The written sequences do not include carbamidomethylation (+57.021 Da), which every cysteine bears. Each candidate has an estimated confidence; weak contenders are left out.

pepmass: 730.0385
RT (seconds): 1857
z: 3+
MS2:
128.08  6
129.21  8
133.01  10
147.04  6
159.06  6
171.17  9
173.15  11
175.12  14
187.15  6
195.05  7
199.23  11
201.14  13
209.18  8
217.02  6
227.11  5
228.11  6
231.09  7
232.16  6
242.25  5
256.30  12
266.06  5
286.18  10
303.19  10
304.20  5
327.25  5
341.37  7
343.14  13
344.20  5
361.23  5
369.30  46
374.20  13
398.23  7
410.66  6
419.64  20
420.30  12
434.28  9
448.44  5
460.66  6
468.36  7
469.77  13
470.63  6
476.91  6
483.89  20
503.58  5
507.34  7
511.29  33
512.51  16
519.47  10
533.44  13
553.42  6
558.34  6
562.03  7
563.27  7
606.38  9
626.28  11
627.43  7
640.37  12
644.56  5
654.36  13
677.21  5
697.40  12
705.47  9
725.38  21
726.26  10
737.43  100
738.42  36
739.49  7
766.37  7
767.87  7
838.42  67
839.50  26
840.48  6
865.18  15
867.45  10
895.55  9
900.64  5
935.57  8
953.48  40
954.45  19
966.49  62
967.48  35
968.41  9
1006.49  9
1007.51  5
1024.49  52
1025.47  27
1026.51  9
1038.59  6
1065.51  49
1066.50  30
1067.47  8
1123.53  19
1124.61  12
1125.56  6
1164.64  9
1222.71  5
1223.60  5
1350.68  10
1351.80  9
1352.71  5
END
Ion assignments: 737.43 = y6 | 838.42 = y7 or b8 | 966.49 = b10 | 1024.49 = y9 | 1065.51 = b11 | 369.30 = y6^2 | 953.48 = y8 | 738.42 = y6 isotope | 967.48 = b10 isotope | 511.29 = y4 | 1066.50 = b11 isotope | 1025.47 = y9 isotope | 725.38 = b7 | 419.64 = b8^2 or y7^2 | 483.89 = b10^2 | 954.45 = y8 isotope | 1123.53 = y10 | 865.18 = y17^2 | 175.12 = y1 | 201.14 = b2 | 533.44 = b11^2 | 654.36 = b6 | 374.20 = y3 | 343.14 = b3-H2O | 1124.61 = y10 isotope | 640.37 = y5 | 697.40 = y20^3 or a7 | 256.30 = y4^2 | 626.28 = a6 | 173.15 = a2 | 303.19 = y2 | 867.45 = a9 | 1350.68 = y13 or b14 | 726.26 = b7 isotope | 286.18 = y2-NH3 | 895.55 = b9 | 1164.64 = b12 | 1006.49 = y9-H2O | 767.87 = y15^2 | 361.23 = b3 | 1222.71 = y11
Call: VTCVGHAIGAVVADTPEHAQR [secure, 99%]
Modified residues: only the fixed ones
Formula: C92H150N30O30S
Precursor mass error: +3.7 ppm
Explained intensity: 68%
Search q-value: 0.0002

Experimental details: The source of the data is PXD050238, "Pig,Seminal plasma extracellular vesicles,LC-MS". The material is from Sus scrofa domesticus. Protease used: trypsin. For these measurements the instrument was Orbitrap Fusion and fragmentation was done by HCD. Fragment tolerance: 0.5 m/z.